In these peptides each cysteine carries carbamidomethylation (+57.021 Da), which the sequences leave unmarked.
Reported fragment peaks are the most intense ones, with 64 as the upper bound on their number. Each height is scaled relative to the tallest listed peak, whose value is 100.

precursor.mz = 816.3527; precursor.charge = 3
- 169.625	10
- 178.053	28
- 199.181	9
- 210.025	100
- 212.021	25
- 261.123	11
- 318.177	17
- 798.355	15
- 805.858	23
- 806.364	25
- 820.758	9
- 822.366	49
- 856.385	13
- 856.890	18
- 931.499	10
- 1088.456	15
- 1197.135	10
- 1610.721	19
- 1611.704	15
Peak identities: y3 318.177, y7 822.366, y9 1088.456, y13 1610.721, y13^2+ 805.858, y14^2+ 856.385, y13^2+ 13C 806.364, y14^2+ 13C 856.890
Likeliest peptide: GTYGNNETPYYVEHPEYDNGK
Reliability: 0.90
Could also be: none found
Modifications: none; Molecular formula: C108H147N27O39; Precursor error: +0.5 ppm; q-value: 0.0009; Order not shown by the fragments: G1-E7, P9-V12, E13-H14, P15-D18, N19-K21

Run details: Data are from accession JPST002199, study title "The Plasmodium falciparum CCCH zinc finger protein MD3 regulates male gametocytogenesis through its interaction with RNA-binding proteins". Sample details: organism: Plasmodium falciparum. For digestion, trypsin was used. Ions fragmented via HCD.